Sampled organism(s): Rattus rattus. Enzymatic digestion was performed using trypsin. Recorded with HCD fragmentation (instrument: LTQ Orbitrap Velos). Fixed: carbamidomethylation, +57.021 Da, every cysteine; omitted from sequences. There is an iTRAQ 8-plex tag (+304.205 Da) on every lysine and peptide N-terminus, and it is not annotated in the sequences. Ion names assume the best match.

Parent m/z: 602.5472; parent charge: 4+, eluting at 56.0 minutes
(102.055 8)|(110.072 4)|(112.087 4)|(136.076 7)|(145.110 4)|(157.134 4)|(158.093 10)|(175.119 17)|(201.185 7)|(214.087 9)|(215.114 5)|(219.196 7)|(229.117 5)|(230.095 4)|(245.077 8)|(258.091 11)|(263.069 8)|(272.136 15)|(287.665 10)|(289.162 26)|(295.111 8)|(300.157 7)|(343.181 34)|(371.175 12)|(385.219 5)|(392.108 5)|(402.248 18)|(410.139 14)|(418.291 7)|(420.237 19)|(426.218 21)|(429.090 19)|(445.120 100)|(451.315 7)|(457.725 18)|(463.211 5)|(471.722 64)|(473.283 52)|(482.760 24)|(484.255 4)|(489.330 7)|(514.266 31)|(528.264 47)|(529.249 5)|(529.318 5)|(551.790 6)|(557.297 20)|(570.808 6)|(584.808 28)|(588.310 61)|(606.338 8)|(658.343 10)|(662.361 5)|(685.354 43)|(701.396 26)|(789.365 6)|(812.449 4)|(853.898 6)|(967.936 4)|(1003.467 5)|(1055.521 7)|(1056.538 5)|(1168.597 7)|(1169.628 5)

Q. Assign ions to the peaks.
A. 175.119 y1 +R | 289.162 y3 +GG | 402.248 y4 +I | 473.283 y5 +A | 588.310 y6 +D | 701.396 y7 +I | 420.237 b1 +D | 557.297 b2 +H | 685.354 b3 +Q | 343.181 b3++ | 471.722 b5++ +PC | 1055.521 b6 +I | 528.264 b6++ | 1168.597 b7 +I | 584.808 b7++ | 658.343 b8++ +F | 789.365 b10++ +M[Oxidation]D | 853.898 b11++ +E | 967.936 b13++ +ID | 1003.467 b14++ +A | 158.093 y1-NH3 | 215.114 y2-NH3 | 272.136 y3-NH3 | 385.219 y4-NH3 | 463.211 b5-NH3++ | 229.117 ID internal | 230.095 PC-CO internal | 245.077 DE internal | 258.091 PC internal | 263.069 M[Oxidation]D internal | 295.111 FM[Oxidation] internal | 300.157 IDA internal | 371.175 PCI internal | 392.108 M[Oxidation]DE internal | 410.139 FM[Oxidation]D internal | 484.255 PCII internal | 102.055 Imm-E | 110.072 Imm-H | 112.087 Imm-R-NH3 | 1056.538 b6 isotope

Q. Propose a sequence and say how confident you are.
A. DHQPCIIFM[Oxidation]DEIDAIGGR (confidence 0.99)

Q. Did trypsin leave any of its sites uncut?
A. None present.

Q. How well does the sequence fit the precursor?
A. Calc. m/z 602.5476, error -0.7 ppm.

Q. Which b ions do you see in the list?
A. b1, b2, b3, b5, b6, b7, b8, b10, b11, b13 and b14.

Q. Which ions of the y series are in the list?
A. y1, y3, y4, y5, y6 and y7.